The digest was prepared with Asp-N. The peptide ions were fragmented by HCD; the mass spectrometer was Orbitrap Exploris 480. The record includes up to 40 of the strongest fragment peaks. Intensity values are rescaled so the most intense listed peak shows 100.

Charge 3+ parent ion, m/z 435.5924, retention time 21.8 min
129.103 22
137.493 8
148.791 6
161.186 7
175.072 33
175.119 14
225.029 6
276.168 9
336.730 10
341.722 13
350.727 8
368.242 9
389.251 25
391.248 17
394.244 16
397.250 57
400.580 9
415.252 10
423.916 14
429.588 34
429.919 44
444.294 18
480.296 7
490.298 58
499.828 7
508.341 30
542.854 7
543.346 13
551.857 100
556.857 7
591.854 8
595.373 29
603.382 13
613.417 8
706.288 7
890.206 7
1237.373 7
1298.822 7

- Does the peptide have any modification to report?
  Negative.

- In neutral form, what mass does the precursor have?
  It is 1303.755 Da, since (m/z − 1.00728) × 3 gives that value.

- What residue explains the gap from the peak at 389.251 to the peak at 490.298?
  Here the gap is 101.047, a match for threonine (T) with its residue mass of 101.048.

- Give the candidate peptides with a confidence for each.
  DSSKRKLTLTR - high

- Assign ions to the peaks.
  175.119 = y1, 276.168 = y2, 389.251 = y3, 490.298 = y4, 603.382 = y5, 444.294 = y7^2, 508.341 = y8^2, 551.857 = y9^2, 368.242 = y9^3, 595.373 = y10^2, 397.250 = y10^3, 499.828 = y8-NH3^2, 542.854 = y9-H2O^2, 543.346 = y9-NH3^2, 175.072 = a2, 429.588 = p-H2O^3, 429.919 = p-NH3^3